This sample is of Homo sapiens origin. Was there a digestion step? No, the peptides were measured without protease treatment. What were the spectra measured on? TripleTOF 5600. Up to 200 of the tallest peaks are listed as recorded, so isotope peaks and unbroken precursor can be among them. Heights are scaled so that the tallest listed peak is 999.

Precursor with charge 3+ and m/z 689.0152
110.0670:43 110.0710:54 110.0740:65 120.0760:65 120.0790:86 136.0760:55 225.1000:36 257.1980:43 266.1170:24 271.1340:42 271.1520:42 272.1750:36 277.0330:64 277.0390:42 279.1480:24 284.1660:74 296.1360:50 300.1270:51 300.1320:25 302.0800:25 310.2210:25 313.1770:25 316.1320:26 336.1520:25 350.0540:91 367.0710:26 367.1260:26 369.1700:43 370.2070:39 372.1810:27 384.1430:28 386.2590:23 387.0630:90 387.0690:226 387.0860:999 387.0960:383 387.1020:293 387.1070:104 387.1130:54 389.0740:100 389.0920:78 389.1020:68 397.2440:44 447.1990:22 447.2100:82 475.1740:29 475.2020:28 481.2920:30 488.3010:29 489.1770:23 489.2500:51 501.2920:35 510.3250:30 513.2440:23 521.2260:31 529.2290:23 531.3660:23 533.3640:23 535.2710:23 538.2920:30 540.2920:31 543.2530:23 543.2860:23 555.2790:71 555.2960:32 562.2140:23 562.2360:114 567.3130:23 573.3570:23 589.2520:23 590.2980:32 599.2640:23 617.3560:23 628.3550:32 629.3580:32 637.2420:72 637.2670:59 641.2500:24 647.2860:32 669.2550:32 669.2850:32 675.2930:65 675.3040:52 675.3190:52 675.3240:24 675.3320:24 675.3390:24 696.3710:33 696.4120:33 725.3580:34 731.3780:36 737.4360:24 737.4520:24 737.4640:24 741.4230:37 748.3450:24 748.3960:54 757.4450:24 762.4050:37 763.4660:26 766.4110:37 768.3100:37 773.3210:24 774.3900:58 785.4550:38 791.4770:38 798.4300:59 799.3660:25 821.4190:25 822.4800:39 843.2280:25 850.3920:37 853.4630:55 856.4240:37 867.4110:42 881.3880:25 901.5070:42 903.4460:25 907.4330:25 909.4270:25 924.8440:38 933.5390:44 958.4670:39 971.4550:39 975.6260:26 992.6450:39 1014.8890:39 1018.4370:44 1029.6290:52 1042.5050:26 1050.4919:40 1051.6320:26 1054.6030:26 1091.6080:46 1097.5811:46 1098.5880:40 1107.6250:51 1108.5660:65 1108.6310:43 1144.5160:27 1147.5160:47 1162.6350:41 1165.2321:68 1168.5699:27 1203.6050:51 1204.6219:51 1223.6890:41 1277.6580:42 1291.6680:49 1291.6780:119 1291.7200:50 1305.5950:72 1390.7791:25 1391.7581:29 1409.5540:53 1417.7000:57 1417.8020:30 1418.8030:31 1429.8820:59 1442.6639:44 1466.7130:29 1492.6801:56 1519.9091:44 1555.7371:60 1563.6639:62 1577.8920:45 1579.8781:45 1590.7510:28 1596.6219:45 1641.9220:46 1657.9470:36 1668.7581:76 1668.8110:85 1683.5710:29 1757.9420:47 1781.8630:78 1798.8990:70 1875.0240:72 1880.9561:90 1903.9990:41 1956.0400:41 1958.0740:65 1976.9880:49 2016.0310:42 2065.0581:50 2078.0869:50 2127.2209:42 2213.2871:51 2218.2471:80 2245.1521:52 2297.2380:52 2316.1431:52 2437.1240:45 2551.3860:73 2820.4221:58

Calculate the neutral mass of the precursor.
It comes to 2064.024 Da, via (m/z − 1.00728) × 3.

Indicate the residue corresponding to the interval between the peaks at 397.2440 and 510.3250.
Here the gap is 113.0810, a match for leucine or isoleucine (L/I) with its residue mass of 113.0841.

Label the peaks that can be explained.
300.13 [y3+ +SHG]; 447.21 [y4+ +F]; 562.24 [y5+ +D]; 675.30 [y6+ +I]; 774.39 [y7+ +V]; 903.45 [y8+ +E]; 1018.44 [y9+ +D]; 1147.52 [y10+ +E]; 1305.60 [y12+ +GT]; 1442.66 [y13+ +H]; 1555.74 [y14+ +I]; 1668.81 [y15+ +I]; 1781.86 [y16+ +L]; 1880.96 [y17+ +V]; 284.17 [b3+ +SPV]; 397.24 [b4+ +L]; 510.33 [b5+ +I]; 1162.64 [b11+]; 1291.67 [b12+ +E]; 1390.78 [b13+ +V]; 1029.63 [b10-H2O+]; 2065.06 [precursor+]; 110.07 [imm. H]; 120.08 [imm. F]

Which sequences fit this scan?
SPVLIIHGTEDEVIDFSHG (99%)

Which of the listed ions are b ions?
b3, b4, b5, b11, b12 and b13.

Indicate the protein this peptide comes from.
Alpha/beta hydrolase domain-containing protein 17A (ABHD17A, Q96GS6), residues 245 to 263 (not unique: other genes encoding it, 1).